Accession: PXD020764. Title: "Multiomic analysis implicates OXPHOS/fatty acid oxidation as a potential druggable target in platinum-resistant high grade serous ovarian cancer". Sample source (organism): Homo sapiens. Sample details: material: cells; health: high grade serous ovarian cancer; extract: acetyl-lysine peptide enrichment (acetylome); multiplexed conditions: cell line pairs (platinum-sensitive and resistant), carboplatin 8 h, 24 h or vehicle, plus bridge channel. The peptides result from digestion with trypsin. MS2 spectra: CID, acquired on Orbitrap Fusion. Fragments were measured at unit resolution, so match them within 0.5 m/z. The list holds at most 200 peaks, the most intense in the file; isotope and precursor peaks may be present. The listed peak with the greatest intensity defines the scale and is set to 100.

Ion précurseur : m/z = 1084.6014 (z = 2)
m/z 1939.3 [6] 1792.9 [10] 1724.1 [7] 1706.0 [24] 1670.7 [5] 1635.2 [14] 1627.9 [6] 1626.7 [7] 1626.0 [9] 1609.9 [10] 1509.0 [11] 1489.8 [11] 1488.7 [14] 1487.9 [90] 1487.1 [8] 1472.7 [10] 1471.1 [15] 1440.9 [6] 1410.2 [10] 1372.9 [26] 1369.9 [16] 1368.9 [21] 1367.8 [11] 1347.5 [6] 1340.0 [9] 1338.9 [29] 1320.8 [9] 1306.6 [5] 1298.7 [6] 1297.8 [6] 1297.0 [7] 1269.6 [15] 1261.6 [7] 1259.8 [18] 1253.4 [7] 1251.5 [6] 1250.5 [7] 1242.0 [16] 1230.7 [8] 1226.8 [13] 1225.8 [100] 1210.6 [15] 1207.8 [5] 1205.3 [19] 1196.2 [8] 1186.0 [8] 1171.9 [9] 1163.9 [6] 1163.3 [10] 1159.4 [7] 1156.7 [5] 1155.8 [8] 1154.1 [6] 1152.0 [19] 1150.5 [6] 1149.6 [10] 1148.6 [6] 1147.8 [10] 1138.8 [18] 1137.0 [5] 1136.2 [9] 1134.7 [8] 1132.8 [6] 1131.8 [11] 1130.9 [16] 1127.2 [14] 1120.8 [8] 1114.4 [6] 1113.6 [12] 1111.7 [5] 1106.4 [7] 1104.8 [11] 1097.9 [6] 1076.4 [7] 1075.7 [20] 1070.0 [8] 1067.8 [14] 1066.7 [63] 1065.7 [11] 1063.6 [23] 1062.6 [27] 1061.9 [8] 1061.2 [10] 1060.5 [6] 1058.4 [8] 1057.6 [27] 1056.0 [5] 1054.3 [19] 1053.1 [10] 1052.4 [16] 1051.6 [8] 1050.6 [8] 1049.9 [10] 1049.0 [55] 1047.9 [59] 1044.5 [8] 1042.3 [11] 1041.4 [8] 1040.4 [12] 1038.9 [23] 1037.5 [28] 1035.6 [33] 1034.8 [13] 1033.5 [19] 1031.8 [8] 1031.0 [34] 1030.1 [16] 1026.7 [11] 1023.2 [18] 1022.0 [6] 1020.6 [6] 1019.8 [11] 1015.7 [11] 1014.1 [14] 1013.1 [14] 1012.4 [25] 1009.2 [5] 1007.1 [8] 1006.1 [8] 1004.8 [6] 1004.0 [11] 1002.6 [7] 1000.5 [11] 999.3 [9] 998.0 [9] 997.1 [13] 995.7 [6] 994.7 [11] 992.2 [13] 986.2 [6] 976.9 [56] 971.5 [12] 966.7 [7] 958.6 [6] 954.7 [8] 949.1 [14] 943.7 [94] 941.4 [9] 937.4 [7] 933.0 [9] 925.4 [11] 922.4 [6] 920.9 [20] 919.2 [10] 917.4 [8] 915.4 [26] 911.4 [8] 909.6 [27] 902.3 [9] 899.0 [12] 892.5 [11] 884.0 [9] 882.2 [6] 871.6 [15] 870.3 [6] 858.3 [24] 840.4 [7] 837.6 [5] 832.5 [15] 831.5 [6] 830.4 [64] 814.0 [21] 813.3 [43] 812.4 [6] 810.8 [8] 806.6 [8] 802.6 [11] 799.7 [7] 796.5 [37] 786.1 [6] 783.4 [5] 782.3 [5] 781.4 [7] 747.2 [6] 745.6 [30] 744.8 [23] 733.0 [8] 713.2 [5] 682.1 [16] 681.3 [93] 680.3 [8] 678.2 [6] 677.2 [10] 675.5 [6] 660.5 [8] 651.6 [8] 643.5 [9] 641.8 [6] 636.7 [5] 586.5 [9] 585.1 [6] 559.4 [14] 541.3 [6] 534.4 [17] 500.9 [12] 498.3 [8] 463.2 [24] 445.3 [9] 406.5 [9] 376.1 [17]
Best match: [TMT6plex]-SQNTK[Acetyl]ISTQLDFASK[TMT6plex] (99%)
Modifications: a TMT 6/10/11-plex tag on the N-terminus, acetylation on K5 and a TMT 6/10/11-plex tag on K15
Formula: C89[13C]8H160N22[15N]2O31
Precursor error: -0.4 ppm
Share of listed intensity explained: 29%
Backbone bonds with an ion: 11 of 14
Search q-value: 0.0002
Protein's organism: Homo sapiens
Precursor neutral mass: 2167.188 Da
Order not shown by the fragments: S1-Q2, T8-Q9, S14-K15
Fragment ions: y3 534.4 | y4 681.3 | y5 796.5 | y6 909.6 | y8 1138.8 | y9 1225.8 | y10 1338.9 | y11 1509.0 | y12 1609.9 | y13 1724.1 | b2 445.3 | b3 559.4 | b4 660.5 | b5 830.4 | b6 943.7 | b9 1259.8 | b10 1372.9 | b11 1487.9 | b13 1706.0 | y8-H2O 1120.8 | y9-H2O 1207.8 | y10-H2O 1320.8 | b3-H2O 541.3 | b4-NH3 643.5 | b8-H2O 1113.6 | a5 802.6 | precursor-H2O^2 1075.7 | b5 iso1 831.5 | y9 iso1 1226.8 | y10 iso1 1340.0 | b11 iso1 1488.7